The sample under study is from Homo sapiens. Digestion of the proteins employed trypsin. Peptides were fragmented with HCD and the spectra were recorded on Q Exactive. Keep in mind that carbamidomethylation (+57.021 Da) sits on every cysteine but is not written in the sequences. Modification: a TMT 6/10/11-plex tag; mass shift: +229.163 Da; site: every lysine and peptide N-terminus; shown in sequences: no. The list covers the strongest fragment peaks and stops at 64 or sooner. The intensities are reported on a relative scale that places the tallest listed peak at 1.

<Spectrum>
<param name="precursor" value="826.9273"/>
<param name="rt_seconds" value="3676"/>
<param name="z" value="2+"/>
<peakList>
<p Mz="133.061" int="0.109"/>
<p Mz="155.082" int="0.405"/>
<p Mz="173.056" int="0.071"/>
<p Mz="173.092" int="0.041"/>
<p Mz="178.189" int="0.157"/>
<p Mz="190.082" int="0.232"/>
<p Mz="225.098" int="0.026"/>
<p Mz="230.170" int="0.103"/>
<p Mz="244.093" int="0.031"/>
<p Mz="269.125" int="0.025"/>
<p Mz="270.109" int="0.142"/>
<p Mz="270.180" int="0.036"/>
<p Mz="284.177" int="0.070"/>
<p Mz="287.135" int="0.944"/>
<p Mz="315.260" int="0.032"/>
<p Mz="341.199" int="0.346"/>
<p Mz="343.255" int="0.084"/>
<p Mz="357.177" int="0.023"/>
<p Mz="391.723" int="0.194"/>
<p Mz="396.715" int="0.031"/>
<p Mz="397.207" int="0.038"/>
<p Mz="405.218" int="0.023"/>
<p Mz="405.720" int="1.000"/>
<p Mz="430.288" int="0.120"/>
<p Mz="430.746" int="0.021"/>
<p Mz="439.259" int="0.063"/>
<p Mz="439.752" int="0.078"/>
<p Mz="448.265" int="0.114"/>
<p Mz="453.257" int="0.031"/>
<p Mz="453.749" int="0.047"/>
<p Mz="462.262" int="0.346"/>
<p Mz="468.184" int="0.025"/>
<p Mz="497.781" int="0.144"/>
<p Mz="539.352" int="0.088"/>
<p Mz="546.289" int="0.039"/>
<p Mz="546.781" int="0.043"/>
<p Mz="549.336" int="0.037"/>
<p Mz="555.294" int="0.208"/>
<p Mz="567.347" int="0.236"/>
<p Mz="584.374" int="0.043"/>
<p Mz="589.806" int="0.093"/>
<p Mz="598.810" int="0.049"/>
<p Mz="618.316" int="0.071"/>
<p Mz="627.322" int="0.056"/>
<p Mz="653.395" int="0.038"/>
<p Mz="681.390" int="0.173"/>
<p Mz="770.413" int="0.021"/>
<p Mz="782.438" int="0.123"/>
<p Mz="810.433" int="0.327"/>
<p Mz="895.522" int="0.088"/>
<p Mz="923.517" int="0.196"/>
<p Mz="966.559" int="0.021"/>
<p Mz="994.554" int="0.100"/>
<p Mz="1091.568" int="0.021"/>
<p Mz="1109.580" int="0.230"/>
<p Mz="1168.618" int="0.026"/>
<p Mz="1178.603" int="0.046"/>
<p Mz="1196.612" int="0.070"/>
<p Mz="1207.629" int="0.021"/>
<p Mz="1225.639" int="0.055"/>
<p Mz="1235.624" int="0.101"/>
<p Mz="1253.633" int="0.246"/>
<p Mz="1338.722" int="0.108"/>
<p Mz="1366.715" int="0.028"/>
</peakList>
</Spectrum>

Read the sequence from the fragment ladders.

For precursor m/z 826.9273 and charge 2+: neutral mass 1651.840 Da.

From the C-terminus, the y series, with water plus one proton (19.018) as its origin:
y1 133.061: +114.043 = N
y2 190.082: +57.021 = G
y3 287.135: +97.053 = P
Interval from the last y ion to the full peptide (MH+): 1365.71 = a gap of unknown composition

b-ion series, N-terminus onward, starting at 1.007 (a proton):
b1 343.255: +342.248 = L/I with the terminal +229.16
b2 430.288: +87.033 = S
b3 567.347: +137.059 = H
b4 681.390: +114.043 = N
b5 810.433: +129.043 = E
b6 923.517: +113.084 = L/I
b7 994.554: +71.037 = A
b8 1109.580: +115.026 = D
b9 1196.612: +87.032 = S
b10 1253.633: +57.021 = G
b11 1366.715: +113.082 = L/I
Gap from the last b ion to MH+ - H2O: 268.12 = a gap of unknown composition

Answer: the peptide is LSHNELADSGIPGN, with calculated mass 1651.837 Da. The ladders do not distinguish L from I.

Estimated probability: 99%
Peak annotations:
mz,ion
133.061,y1
190.082,y2
287.135,y3
343.255,b1
430.288,b2
567.347,b3
681.390,b4
810.433,b5
923.517,b6
994.554,b7
497.781,b7++
1109.580,b8
555.294,b8++
1196.612,b9
598.810,b9++
1253.633,b10
627.322,b10++
1366.715,b11
173.056,y2-NH3
269.125,y3-H2O
270.109,y3-NH3
549.336,b3-H2O
1091.568,b8-H2O
546.289,b8-H2O++
546.781,b8-NH3++
1178.603,b9-H2O
589.806,b9-H2O++
1235.624,b10-H2O
618.316,b10-H2O++
315.260,a1
539.352,a3
653.395,a4
782.438,a5
895.522,a6
966.559,a7
1168.618,a9
1225.639,a10
1338.722,a11
155.082,internal PG
225.098,internal SH
244.093,internal NE
357.177,internal NEL
468.184,internal SHNE
230.170,tag ion